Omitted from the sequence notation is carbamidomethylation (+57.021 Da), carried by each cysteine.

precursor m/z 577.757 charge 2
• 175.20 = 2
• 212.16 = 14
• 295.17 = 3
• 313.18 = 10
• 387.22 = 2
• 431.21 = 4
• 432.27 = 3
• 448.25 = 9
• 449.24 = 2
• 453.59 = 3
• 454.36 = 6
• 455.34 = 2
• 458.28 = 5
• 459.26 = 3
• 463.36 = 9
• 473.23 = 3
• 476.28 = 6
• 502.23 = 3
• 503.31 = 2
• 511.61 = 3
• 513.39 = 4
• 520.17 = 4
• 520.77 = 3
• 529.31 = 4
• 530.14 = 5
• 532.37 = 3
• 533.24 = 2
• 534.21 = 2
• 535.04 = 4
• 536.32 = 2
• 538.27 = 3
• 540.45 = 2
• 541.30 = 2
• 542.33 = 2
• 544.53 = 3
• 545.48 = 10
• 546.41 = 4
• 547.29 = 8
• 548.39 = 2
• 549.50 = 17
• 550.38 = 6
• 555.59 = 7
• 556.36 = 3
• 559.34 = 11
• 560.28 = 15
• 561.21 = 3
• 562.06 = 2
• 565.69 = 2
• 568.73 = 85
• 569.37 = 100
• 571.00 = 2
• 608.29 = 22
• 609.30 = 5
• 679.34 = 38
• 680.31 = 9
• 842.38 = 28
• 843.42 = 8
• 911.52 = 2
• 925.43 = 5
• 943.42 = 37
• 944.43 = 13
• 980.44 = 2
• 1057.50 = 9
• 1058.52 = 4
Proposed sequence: PNTYACCLR, very high, 99%
Mods: only the fixed ones; Elemental formula: C47H75N15O15S2; Calculated mass: 1153.5008 Da; Intensity explained: 57%; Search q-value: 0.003; Neutral mass: 1153.499 Da; Residues the ladder does not order: C7-L8
Ion assignments:
y1: 175.20
y3: 448.25
y4: 608.29
y5: 679.34
y6: 842.38
y7: 943.42
y8: 1057.50
b2: 212.16
b3: 313.18
b4: 476.28
b5: 547.29
b8: 980.44
y3-NH3: 431.21
y7-H2O: 925.43
y7-H2O(2+): 463.36
b3-H2O: 295.17
b4-H2O: 458.28
p-H2O(2+): 568.73
y3+i: 449.24
b5+i: 548.39
y4+i: 609.30
y5+i: 680.31
y6+i: 843.42
y7+i: 944.43
y8+i: 1058.52

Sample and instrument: Synthetic tryptic peptides representing human proteins were made in pools of about 1,000 peptides and measured by LC-MS/MS. Runs differ by peptide pool and by fragmentation method (HCD, CID, ETD, EThCD), to build a spectral library for deep-learning spectrum prediction. Experimental condition: run type: standard; material: synthetic tryptic peptide pool. Mass spectrometer: Orbitrap Fusion ETD. Fragmentation method: CID. Fragment m/z values are accurate only to about 0.5. The peptides are synthetic standards.